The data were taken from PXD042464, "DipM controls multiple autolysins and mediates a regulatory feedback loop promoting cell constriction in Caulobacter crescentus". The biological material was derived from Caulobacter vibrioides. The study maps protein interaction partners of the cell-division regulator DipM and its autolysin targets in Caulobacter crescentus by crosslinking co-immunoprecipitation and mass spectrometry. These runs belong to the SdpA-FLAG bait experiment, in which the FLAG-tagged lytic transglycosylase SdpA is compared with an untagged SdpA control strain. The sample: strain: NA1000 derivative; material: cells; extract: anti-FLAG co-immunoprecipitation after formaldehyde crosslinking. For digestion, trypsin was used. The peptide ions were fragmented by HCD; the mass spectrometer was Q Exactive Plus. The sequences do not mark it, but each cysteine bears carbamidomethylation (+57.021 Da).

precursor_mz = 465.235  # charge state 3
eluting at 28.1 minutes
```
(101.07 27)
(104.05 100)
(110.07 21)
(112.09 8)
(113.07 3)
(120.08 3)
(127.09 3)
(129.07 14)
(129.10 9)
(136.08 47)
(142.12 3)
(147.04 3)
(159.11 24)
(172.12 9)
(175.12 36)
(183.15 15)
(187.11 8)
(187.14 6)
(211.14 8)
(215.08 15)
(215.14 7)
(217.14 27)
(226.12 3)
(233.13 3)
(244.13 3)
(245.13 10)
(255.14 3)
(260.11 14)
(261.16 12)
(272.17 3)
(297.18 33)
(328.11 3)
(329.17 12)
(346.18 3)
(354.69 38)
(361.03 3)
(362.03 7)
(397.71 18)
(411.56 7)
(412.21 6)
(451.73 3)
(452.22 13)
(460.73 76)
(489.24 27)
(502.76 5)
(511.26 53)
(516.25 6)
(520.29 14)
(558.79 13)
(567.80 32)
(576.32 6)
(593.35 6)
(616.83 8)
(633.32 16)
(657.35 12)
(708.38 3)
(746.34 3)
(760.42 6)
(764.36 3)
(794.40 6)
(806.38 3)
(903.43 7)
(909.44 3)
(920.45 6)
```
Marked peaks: 101.07 is a2, 104.05 is M immonium, 112.09 is R-NH3 immonium, 129.07 is b2, 136.08 is Y immonium, 175.12 is y1, 187.14 is LT-CO internal, 215.14 is LT internal, 217.14 is ML-CO internal, 245.13 is ML internal, 260.11 is b3, 297.18 is y4++, 328.11 is PDD internal, 346.18 is y5-NH3++, 354.69 is y5++, 412.21 is y6++, 451.73 is y7-H2O++, 452.22 is y7-NH3++, 460.73 is y7++, 511.26 is y8++, 558.79 is y9-H2O++, 567.80 is y9++, 576.32 is y4-NH3, 593.35 is y4, 633.32 is y10++, 708.38 is y5, 746.34 is PDDYVR internal, 806.38 is y6-NH3, 903.43 is y7-NH3, 920.45 is y7
What it could be:
#1 GAMLTPDDYVRR (99%)
Mods: none
Calculated monoisotopic mass: 1392.6820 Da
Intensity explained: 68%
Bond coverage: 8 of 11
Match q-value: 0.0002
From protein: Soluble lytic murein transglycosylase SdpA (sdpA, A0A0H3C7P1)
Protein's organism: Caulobacter vibrioides
Cleavage: one end was not made by the enzyme
Stretches of unproven order: G1-A2, Y9-R11